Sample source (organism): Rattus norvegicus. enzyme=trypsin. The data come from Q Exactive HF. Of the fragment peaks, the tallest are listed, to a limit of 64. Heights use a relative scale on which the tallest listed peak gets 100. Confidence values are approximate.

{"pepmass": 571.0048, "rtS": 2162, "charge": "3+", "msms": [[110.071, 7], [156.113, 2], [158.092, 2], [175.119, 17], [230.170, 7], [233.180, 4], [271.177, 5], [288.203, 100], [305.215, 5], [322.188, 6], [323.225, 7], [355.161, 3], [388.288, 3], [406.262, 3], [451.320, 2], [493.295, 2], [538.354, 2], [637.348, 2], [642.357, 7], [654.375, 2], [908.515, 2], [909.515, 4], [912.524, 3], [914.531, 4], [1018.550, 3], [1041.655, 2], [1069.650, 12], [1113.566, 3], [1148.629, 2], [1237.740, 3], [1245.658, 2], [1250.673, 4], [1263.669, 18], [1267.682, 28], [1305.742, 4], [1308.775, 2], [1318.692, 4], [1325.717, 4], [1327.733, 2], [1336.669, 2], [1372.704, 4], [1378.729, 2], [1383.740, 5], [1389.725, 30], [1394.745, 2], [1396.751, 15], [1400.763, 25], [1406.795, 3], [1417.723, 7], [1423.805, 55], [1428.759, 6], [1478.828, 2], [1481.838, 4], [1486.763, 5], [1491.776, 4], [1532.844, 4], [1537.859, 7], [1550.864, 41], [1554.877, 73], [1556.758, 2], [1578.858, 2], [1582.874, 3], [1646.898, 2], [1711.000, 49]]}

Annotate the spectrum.
175.119 -> y1 +R | 288.203 -> y2 +I | 642.357 -> y6 | 1305.742 -> y10 | 406.262 -> b1 +[TMTpro]-T | 493.295 -> b2 +S | 637.348 -> b4 +GS | 1069.650 -> b5 +K[TMTpro] | 1237.740 -> b7 +PA | 1308.775 -> b8 +A | 1423.805 -> b9 +D | 158.092 -> y1-NH3 | 271.177 -> y2-NH3 | 1041.655 -> a5 | 1711.000 -> precursor | 355.161 -> PAAD internal | 305.215 -> intact tag

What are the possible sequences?
1. [TMTpro]-TSGSK[TMTpro]PAADIR	high, 99%

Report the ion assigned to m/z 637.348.
At m/z 637.348: b4, corresponding to the first 4 residues (TSGS), charge 1+.

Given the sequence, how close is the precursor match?
The deviation from the calculated m/z of 571.0047 is +0.3 ppm.

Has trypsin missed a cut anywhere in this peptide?
Zero missed sites.

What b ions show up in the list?
b1, b2, b4, b5, b7, b8 and b9.